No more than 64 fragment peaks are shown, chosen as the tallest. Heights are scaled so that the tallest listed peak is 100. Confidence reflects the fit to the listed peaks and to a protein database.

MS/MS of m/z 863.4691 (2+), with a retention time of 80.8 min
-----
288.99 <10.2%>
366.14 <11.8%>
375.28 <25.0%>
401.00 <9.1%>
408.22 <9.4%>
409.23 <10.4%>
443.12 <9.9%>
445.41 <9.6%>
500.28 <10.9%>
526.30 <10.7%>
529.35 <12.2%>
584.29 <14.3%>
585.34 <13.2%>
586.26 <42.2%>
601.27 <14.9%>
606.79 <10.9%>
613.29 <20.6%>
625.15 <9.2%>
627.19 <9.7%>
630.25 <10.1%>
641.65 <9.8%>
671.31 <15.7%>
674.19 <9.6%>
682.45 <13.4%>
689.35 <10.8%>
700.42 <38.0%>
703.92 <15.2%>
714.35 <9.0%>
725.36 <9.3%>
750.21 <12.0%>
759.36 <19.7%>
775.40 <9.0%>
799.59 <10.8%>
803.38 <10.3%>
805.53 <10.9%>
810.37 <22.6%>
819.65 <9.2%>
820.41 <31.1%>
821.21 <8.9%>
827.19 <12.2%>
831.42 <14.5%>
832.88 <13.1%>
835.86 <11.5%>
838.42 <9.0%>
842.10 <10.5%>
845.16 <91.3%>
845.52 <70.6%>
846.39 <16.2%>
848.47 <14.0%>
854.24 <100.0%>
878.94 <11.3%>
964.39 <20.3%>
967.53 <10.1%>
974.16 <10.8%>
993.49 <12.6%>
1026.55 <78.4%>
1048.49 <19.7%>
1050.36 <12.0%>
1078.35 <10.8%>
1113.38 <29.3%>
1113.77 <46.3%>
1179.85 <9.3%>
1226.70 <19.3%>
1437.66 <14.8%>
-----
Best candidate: EVAAELSPGQSLVGVAAK (90%)
Modifications: none
Formula: C75H128N20O26
Theoretical neutral mass: 1724.9309 Da
Precursor mass error: -4.2 ppm
Explained intensity: 24%
From protein: Glycoside hydrolase family 5 domain-containing protein (AB1Y20_022586, A0AB34JGR6)
Residues: 225-242
Measured neutral mass: 1724.924 Da
Assignments: y3 +AAK at 288.99; y5 +GV at 445.41; y11 at 1026.55; y12 +S at 1113.77; y13 +L at 1226.70; b5 at 500.28; b6 +L at 613.29; b7 +S at 700.42; b15 at 1437.66; y6-H2O at 526.30; b7-H2O at 682.45; b10-H2O at 964.39

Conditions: Species sampled: Prymnesium parvum. Sample details: strain: 12B1; material: lyophilized cell pellet; extract: tryptic peptides (urea/SDS lysate). The protein sample was treated with trypsin for digestion. Data were collected with CID fragmentation on Orbitrap Fusion. Fragment tolerance: 0.5 m/z.